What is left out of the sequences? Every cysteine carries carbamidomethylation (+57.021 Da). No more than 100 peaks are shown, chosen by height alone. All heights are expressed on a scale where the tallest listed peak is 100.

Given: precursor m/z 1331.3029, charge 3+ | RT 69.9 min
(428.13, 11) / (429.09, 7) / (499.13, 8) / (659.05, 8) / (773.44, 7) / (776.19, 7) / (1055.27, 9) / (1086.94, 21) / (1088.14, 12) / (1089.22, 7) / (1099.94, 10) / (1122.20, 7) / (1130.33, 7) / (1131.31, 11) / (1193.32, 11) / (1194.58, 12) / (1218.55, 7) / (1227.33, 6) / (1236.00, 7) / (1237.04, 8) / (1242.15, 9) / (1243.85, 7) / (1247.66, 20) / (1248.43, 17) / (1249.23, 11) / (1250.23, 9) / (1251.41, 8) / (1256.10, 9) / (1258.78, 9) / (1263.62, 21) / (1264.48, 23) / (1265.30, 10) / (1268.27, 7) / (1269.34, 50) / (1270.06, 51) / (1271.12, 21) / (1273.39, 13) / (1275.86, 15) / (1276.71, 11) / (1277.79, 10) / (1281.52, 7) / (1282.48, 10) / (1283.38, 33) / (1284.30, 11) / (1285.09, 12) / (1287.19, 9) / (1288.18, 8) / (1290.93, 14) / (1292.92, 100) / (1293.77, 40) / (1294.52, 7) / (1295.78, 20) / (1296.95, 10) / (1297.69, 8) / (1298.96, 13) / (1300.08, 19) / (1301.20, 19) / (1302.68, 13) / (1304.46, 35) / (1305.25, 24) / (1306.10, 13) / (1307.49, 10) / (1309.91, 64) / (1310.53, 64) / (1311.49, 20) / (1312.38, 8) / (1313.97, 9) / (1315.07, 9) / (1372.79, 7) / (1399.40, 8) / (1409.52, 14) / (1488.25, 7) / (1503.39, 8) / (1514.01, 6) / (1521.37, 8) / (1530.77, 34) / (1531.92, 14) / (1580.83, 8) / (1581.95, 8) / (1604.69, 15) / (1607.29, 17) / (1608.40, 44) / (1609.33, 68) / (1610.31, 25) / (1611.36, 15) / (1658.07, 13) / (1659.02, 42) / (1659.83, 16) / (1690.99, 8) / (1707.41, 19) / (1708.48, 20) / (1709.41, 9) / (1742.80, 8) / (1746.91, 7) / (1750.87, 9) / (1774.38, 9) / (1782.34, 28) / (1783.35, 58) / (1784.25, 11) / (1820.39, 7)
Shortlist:
1. DAPM(ox)FVVGVNEHEYKPDLDIVSNASCTTNCLAPLAK: near certain
Mods: oxidation on M4 | Elemental formula: C172H271N45O58S3 | Calculated mass: 3990.8802 Da | Share of listed intensity explained: 13% | Bond coverage: 12 of 35 | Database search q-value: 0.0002 | Measured neutral mass: 3990.887 Da | Residues whose order the peaks leave open: D1-A2, P3-V7, G8-V9, N10-E11, H12-Y14, K15-D19, I20-V21, S22-S25, C26-T27, T28-C30, P33-K36
Matched peaks: 1269.34 -> y(34)(3+); 1530.77 -> y(27)(2+); 1086.94 -> b(19)(2+); 1604.69 -> b(14); 1409.52 -> y(25)(2+); 1194.58 -> y(22)(2+); 428.13 -> y(4); 1193.32 -> b(21)(2+); 499.13 -> y(5); 1237.04 -> b(22)(2+) or y(33)(3+); 1503.39 -> b(27)(2+); 1690.99 -> b(30)(2+); 776.19 -> b(7); 1372.79 -> b(25)(2+)

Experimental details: Digest: trypsin. Fragmentation: CID. Low-resolution MS/MS; allow 0.5 m/z on fragment masses.